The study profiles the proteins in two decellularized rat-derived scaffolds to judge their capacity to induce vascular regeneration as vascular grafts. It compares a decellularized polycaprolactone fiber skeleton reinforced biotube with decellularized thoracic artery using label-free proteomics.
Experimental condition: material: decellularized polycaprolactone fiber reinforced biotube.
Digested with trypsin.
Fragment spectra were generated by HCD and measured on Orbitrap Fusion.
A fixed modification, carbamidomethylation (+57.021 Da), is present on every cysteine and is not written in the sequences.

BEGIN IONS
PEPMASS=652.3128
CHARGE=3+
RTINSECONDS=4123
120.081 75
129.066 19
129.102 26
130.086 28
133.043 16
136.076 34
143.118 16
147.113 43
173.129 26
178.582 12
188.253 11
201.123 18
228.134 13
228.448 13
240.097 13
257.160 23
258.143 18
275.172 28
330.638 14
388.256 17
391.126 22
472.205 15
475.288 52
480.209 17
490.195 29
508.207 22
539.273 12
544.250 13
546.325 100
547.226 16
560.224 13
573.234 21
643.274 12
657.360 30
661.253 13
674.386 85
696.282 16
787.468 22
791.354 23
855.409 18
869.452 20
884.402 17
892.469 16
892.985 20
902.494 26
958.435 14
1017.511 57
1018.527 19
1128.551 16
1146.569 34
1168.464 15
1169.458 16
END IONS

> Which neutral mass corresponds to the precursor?
Neutral mass: 1953.917 Da; formula: (m/z − 1.00728) × 3.

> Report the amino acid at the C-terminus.
It is lysine (K).

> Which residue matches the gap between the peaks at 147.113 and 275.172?
It works out to 128.059, which fits glutamine (Q) (residue mass 128.059).

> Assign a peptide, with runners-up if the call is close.
SSM[Oxidation]SVTSLEDDLQASIQK
Confidence: 0.99

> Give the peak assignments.
129.102	y1-H2O
130.086	y1-NH3
147.113	y1
173.129	internal VT-CO
201.123	internal VT
257.160	y2-H2O
258.143	y2-NH3
275.172	y2
388.256	y3
391.126	b4-H2O
472.205	internal DDLQ
475.288	y4
480.209	a5
490.195	b5-H2O
508.207	b5
546.325	y5
657.360	y6-NH3
674.386	y6
696.282	b7
787.468	y7
791.354	b8-H2O
902.494	y8
1128.551	y10-H2O
1146.569	y10
1168.464	b11
1169.458	b11 iso1

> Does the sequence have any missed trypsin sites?
None.

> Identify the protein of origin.
Sideroflexin-1 (Sfxn1, Q63965), residues 291 to 308.

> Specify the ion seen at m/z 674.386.
What appears at m/z 674.386 is y6, namely the last 6 residues (QASIQK), charge 1+.

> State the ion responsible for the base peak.
m/z 546.325 is assigned as y5, that is, the last 5 residues (ASIQK), charge 1+.